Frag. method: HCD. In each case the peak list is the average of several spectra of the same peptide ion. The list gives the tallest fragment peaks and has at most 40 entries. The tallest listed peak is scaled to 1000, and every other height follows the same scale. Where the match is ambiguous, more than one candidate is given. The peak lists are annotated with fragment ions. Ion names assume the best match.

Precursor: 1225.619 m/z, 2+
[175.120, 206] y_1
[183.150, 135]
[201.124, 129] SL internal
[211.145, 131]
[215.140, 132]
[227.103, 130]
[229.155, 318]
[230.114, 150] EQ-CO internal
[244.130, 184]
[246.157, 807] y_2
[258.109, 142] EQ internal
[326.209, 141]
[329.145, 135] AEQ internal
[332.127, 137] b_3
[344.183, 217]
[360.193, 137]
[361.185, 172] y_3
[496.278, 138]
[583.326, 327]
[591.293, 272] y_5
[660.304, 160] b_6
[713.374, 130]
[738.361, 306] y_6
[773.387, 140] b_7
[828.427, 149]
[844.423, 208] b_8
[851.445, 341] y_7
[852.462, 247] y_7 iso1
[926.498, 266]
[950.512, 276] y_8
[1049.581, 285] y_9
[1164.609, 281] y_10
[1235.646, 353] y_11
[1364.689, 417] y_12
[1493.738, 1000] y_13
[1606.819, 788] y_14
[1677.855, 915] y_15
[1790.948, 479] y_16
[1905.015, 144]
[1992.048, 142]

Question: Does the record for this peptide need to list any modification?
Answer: No reportable modification.

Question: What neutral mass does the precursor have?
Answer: With 1.00728 as the proton mass, (m/z − 1.00728) × 2 = 2449.223 Da.

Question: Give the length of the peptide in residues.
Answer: A total of 22 residues.

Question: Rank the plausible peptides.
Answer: MAEQSLLAIEEADVVLFMVDAR
ID confidence: 99%
Alternatives: n/a

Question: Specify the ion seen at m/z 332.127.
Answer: Ion b_3 is the peak at m/z 332.127: the first 3 residues (MAE), charge 1+.

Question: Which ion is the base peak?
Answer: The annotation at m/z 1493.738 is y_13, which stands for the last 13 residues (EEADVVLFMVDAR), charge 1+.

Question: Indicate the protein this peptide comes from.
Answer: GTPase Der (der, P0A6P5), residues 71 to 92.

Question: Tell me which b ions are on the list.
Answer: b3, b6, b7 and b8.